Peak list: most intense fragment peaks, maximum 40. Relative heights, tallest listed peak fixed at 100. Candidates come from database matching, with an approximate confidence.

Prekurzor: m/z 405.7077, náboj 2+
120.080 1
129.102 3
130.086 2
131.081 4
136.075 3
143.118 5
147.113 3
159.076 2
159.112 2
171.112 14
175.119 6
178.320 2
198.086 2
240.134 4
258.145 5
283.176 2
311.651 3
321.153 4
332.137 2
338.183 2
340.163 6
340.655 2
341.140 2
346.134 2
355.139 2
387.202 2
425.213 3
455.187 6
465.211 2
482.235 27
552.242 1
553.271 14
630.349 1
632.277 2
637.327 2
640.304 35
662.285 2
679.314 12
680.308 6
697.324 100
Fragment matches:
- SA-CO internal, 131.081
- immonium Y, 136.075
- a(2), 143.118
- SA internal, 159.076
- b(2), 171.112
- y(1), 175.119
- b(3)-H2O, 240.134
- b(3), 258.145
- y(6)-H2O++, 311.651
- y(2)-NH3, 321.153
- y(2), 338.183
- y(7)-H2O++, 340.163
- y(7)-NH3++, 340.655
- y(3), 425.213
- y(4)-NH3, 465.211
- y(4), 482.235
- y(5), 553.271
- y(6), 640.304
- y(7)-H2O, 679.314
- y(7), 697.324
Peptide call: IGSAGSYR 99%
Modified residues: none
Theoretical neutral mass: 809.4032 Da
Cleavages seen: 7 of 7
Neutral mass: 809.401 Da
Residues whose order the peaks leave open: none

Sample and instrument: Proteolysis was carried out with trypsin. Which instrument and fragmentation? LTQ Orbitrap Elite and HCD.